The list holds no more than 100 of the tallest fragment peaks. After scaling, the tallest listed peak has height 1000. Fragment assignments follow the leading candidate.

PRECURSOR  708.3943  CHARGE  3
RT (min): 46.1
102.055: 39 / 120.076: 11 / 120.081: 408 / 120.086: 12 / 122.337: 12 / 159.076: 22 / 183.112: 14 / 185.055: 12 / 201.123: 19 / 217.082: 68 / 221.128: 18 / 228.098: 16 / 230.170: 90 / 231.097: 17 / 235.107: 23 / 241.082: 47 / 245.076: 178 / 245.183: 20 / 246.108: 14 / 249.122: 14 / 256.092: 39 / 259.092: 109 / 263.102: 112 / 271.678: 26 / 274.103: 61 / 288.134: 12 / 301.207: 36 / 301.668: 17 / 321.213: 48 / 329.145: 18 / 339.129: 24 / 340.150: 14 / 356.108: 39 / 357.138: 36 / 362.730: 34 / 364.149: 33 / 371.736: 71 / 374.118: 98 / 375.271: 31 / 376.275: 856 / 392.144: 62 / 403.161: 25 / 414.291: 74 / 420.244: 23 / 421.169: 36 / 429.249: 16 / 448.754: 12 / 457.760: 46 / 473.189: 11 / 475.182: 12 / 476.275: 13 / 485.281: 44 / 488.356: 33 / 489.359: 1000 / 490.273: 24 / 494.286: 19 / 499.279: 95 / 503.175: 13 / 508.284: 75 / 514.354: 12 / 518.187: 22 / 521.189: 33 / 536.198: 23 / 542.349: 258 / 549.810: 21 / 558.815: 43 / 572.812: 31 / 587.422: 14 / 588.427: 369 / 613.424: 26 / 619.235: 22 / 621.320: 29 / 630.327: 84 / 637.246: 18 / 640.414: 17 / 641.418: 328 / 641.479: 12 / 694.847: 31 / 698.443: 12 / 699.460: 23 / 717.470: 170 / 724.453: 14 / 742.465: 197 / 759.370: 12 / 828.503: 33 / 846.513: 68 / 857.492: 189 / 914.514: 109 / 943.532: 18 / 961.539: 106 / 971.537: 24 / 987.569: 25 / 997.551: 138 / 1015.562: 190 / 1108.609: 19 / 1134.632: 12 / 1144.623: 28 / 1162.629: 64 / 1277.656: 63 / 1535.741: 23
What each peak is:
376.275	y1+
489.359	y2+
245.183	y2++
588.427	y3+
717.470	y4+
846.513	y5+
961.539	y6+
1108.609	y7+
301.207	b1+
414.291	b2+
542.349	b3+
641.418	b4+
742.465	b5+
857.492	b6+
914.514	b7+
1015.562	b8+
1162.629	b9+
1277.656	b10+
1535.741	b12+
699.460	y4-H2O+
828.503	y5-H2O+
943.532	y6-H2O+
724.453	b5-H2O+
997.551	b8-H2O+
1144.623	b9-H2O+
514.354	a3+
613.424	a4+
987.569	a8+
1134.632	a9+
159.076	int GT
183.112	int VT-H2O
201.123	int VT
217.082	int TD
221.128	int TF-CO
231.097	int EE-CO
235.107	int FD-CO
241.082	int EE-H2O
245.076	int DE
249.122	int TF
256.092	int TDG-H2O
259.092	int EE
263.102	int FD
274.103	int TDG
356.108	int DEE-H2O
364.149	int TFD
374.118	int DEE
392.144	int FDE
421.169	int DGTF
473.189	int DEEV
521.189	int FDEE
102.055	immonium E
120.081	immonium F
230.170	tag ion
Proposed sequence: [+229.1629]-ALQVTDGTFDEEVLK[+229.1629] [99%]
Modifications: a TMT 6/10/11-plex tag on the N-terminus and a TMT 6/10/11-plex tag on K15
Chemical formula: C89[13C]8H157N19[15N]2O31
Calculated monoisotopic mass: 2122.1563 Da
Precursor mass error: +2.2 ppm
Bonds covered: 14 of 14
Protein match: Thioredoxin (trxA, A0A6P1ZII2)
Position in protein: 2-16
Taxon: Oceanidesulfovibrio marinus
Measured neutral mass: 2122.161 Da

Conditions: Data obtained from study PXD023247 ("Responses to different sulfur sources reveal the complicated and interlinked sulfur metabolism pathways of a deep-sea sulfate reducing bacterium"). The biological material was derived from Oceanidesulfovibrio marinus. Proteins were subjected to digestion with trypsin. Tandem mass spectra were obtained on Q Exactive Plus by means of HCD fragmentation.